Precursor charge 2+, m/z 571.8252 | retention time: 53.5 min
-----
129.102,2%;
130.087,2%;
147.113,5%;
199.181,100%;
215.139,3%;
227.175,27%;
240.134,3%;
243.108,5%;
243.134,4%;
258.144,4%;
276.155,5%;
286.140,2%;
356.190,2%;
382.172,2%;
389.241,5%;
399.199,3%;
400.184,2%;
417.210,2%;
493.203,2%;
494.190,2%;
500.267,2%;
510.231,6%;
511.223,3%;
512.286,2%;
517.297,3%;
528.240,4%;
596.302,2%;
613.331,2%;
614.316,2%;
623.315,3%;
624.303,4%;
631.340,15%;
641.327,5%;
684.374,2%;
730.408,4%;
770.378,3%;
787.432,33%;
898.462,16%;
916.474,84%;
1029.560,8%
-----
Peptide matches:
1) LIEGVNQIEK | 99%
Elemental formula: C50H87N13O17 | Precursor error: +1.4 ppm | Share of listed intensity explained: 89% | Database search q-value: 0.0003
Interpreted peaks: 129.102 is y(1)-H2O; 130.087 is y(1)-NH3; 147.113 is y(1); 199.181 is a(2); 215.139 is internal-IE-CO; 227.175 is b(2); 243.108 is internal-NQ; 243.134 is internal-IE; 258.144 is y(2)-H2O; 276.155 is y(2); 286.140 is internal-EGV; 356.190 is internal-NQI; 389.241 is y(3); 399.199 is internal-GVNQ; 400.184 is internal-EGVN; 500.267 is y(4)-NH3; 517.297 is y(4); 613.331 is y(5)-H2O; 614.316 is y(5)-NH3; 631.340 is y(5); 730.408 is y(6); 787.432 is y(7); 898.462 is y(8)-H2O; 916.474 is y(8); 1029.560 is y(9)

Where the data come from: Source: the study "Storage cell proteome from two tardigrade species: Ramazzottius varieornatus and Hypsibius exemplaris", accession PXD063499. The study's record names Ramazzottius varieornatus and Hypsibius exemplaris. Experimental condition: material: storage cells; treatment: starved 48 h. Digestion of the proteins employed trypsin. Recorded with HCD fragmentation (instrument: Orbitrap Exploris 480).